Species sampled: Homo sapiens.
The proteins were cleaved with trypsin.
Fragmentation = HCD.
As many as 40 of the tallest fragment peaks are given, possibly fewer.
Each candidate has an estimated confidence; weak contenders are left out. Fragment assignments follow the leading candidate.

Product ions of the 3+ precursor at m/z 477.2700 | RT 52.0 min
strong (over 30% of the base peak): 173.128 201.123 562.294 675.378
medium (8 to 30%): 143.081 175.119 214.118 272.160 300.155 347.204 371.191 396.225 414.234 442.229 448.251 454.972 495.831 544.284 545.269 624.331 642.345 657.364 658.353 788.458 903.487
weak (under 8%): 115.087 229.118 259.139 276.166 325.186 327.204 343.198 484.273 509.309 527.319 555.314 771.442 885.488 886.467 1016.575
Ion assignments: 175.119 -> y(1) +R, 276.166 -> y(2) +T, 347.204 -> y(3) +A, 448.251 -> y(4) +T, 562.294 -> y(5) +N, 675.378 -> y(6) +L, 788.458 -> y(7) +I, 903.487 -> y(8) +D, 1016.575 -> y(9) +L, 201.123 -> b(2) +SL, 272.160 -> b(3) +A, 343.198 -> b(4) +A, 414.234 -> b(5) +A, 527.319 -> b(6) +L, 642.345 -> b(7) +D, 259.139 -> y(2)-NH3, 544.284 -> y(5)-H2O, 545.269 -> y(5)-NH3, 657.364 -> y(6)-H2O, 658.353 -> y(6)-NH3, 771.442 -> y(7)-NH3, 886.467 -> y(8)-NH3, 325.186 -> b(4)-H2O, 396.225 -> b(5)-H2O, 509.309 -> b(6)-H2O, 624.331 -> b(7)-H2O, 173.128 -> a(2), 115.087 -> int. AA-CO, 143.081 -> int. AA, 214.118 -> int. AAA, 229.118 -> int. LD, 300.155 -> int. ALD, 327.204 -> int. LAAA, 371.191 -> int. AALD
Best match: SLAAALDILNTATR
Estimated confidence: 99%
Elemental formula: C61H108N18O21 | Matched intensity: 92% | Backbone bonds with an ion: 12 of 13 | From protein: F-box only protein 30 (FBXO30, Q8TB52) | Protein's organism: Homo sapiens | Residues whose order the peaks leave open: S1-L2